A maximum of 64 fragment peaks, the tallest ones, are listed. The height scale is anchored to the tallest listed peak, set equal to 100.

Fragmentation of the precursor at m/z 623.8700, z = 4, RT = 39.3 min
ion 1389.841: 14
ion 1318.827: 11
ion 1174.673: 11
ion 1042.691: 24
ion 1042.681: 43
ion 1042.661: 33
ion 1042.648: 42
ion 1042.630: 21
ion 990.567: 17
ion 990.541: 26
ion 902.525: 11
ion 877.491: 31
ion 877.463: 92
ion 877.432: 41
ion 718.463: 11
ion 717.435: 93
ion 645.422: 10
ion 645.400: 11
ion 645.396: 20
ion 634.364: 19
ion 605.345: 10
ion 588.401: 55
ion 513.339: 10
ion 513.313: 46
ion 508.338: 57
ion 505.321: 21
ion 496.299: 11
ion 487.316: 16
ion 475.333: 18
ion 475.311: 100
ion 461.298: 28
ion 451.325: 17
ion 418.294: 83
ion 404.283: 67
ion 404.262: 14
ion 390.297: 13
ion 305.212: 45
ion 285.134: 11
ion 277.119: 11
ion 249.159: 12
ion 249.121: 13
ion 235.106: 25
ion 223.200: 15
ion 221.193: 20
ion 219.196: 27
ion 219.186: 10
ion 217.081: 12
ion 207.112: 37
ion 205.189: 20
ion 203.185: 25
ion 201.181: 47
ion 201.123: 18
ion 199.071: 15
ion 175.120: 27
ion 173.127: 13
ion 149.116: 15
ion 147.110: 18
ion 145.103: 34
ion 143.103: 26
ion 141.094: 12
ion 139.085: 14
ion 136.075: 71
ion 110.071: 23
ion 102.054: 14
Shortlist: {"[iTRAQ8plex]-LSEQDLLAYLPK[iTRAQ8plex]PLQR": "99%"}
Mods: an iTRAQ 8-plex tag on the N-terminus and an iTRAQ 8-plex tag on K12; Calculated monoisotopic mass: 2491.4624 Da; Error: -4.6 ppm; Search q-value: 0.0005; Source protein: Myosin XVB (TRAF3IP3, A0ABI8AM59); Taxon: Felis catus; Residues whose order the peaks leave open: Q4-D5, Y9-L10, P11-K12, P13-Q15
Fragment ions:
102.05	imm E
136.08	imm Y
175.12	y1
305.21	tag ion
390.30	a1
418.29	b1
487.32	b2-H2O
505.32	b2
513.31	y4
634.36	b3
877.46	b5
990.54	b6
990.57	b12 2+
1042.66	y6
1174.67	b8
1318.83	y8
1389.84	y9

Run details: Species: Felis catus. Sample details: time: 7 days post-infection. Proteins were proteolysed with trypsin. Spectra from TripleTOF 5600.